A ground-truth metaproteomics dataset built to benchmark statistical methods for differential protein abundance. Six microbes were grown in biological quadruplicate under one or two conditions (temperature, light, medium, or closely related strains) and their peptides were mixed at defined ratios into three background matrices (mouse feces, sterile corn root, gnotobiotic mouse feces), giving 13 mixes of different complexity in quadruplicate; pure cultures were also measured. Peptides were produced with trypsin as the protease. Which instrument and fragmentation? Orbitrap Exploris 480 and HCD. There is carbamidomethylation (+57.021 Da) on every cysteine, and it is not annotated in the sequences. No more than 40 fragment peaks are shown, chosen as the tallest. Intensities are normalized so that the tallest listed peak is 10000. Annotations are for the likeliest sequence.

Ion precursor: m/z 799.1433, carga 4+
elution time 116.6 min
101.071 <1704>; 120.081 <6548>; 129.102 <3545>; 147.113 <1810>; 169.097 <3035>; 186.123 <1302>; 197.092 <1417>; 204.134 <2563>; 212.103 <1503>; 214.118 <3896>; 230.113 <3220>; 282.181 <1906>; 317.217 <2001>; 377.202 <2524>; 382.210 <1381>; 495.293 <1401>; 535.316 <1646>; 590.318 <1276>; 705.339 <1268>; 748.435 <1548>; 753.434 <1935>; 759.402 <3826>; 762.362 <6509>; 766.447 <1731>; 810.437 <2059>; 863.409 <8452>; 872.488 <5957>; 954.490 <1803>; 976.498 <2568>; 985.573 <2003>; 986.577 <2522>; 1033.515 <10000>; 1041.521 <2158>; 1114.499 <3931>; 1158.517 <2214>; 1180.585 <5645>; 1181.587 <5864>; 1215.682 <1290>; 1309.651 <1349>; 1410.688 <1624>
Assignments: 147.113 [y1+ +K]; 204.134 [y2+ +G]; 317.217 [y3+ +I]; 810.437 [y8+]; 954.490 [y10+ +GS]; 1041.521 [y11+ +S]; 1114.499 [y21++]; 214.118 [b2+ +VN]; 382.210 [b4+ +PA]; 495.293 [b5+ +I]; 766.447 [b8+ +LSA]; 129.102 [y1-H2O+]; 197.092 [b2-NH3+]; 748.435 [b8-H2O+]; 186.123 [a2+]; 282.181 [int PAI]; 120.081 [imm(F)]
First choice: VNPAILSALSPNADENHDFFSGSGSSYVIGK - very likely
Modifications: none
Chemical formula: C141H213N37O48
Calculated monoisotopic mass: 3192.5364 Da
Precursor error: +2.4 ppm
Intensity explained: 34%
Bond coverage: 11 of 30
Stretches of unproven order: V1-N2, P3-A4, L6-A8, L9-S10, P11-F20, G22-S23, G24-V28
Looks chimeric with: LDKSPAFILTQFGLTGDNVTEK, charge 3, m/z 798.76; its peaks: 377.202 [y3+]; 590.318 [y5+]; 705.339 [y6+]; 759.402 [b7+]; 762.362 [y7+]; 863.409 [y8+]; 872.488 [b8+]; 976.498 [y9+]; 985.573 [b9+]; 1033.515 [y10+]; 1180.585 [y11+]